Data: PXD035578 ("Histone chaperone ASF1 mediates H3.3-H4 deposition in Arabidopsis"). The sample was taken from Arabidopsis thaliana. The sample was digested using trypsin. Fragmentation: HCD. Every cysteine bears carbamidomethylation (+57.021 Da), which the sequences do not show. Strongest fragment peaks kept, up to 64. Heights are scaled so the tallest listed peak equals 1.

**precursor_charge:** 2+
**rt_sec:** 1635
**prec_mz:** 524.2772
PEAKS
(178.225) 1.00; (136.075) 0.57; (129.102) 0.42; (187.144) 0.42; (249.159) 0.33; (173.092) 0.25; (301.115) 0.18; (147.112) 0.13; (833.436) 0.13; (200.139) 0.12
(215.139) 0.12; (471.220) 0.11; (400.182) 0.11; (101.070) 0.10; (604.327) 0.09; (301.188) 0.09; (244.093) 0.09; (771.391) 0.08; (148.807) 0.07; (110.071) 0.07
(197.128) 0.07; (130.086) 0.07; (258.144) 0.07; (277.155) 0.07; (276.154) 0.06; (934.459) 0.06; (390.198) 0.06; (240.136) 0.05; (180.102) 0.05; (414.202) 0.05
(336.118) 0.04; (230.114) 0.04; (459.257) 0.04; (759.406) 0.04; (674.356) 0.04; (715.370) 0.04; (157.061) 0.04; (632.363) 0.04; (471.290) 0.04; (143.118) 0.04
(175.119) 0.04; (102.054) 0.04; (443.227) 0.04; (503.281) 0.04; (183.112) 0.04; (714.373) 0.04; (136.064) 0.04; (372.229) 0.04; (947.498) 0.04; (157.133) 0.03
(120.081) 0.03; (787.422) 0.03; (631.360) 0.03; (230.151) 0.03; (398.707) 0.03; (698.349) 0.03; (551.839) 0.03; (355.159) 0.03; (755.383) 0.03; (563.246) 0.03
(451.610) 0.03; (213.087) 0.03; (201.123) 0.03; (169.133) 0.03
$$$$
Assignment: IYGDQVAKPG
ID confidence: fairly confident
Chemical formula: C47H74N12O15; Mass error: +0.2 ppm; Explained intensity: 31%; Bonds covered: 7 of 9; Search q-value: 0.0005; Measured neutral mass: 1046.540 Da; Termini: one end was not made by the enzyme
What each peak is:
m/z 173.092: y2
m/z 301.188: y3
m/z 372.229: y4
m/z 471.290: y5
m/z 714.373: y7
m/z 771.391: y8
m/z 934.459: y9
m/z 277.155: b2
m/z 249.159: a2
m/z 301.115: int(GDQ)
m/z 336.118: int(YGD)
m/z 400.182: int(GDQV)
m/z 101.070: immonium Q
m/z 136.075: immonium Y